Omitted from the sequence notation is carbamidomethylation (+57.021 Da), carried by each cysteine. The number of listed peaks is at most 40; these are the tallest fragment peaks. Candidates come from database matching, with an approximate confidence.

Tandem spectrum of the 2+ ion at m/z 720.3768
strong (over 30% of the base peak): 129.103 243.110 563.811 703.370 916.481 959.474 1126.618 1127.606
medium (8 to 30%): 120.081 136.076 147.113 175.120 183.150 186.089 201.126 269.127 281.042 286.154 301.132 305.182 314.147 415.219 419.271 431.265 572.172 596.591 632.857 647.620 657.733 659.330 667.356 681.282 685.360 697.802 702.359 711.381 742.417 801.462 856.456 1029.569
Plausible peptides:
  ANGAPIDDAAINGIK: 99%
Monoisotopic mass: 1438.7416 Da; Bonds covered: 8 of 14; Order taken from the database: A1-N2, D8-I11, N12-I14
Fragment annotation: 129.103 y1-18, 147.113 y1, 186.089 b2, 243.110 b3, 286.154 a4, 314.147 b4, 431.265 y4, 563.811 y11(2+), 711.381 prec-18(2+), 801.462 y8, 916.481 y9, 1029.569 y10, 1126.618 y11

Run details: Digestion enzyme: trypsin. The spectra come from LTQ Orbitrap Elite, and fragmentation was by HCD.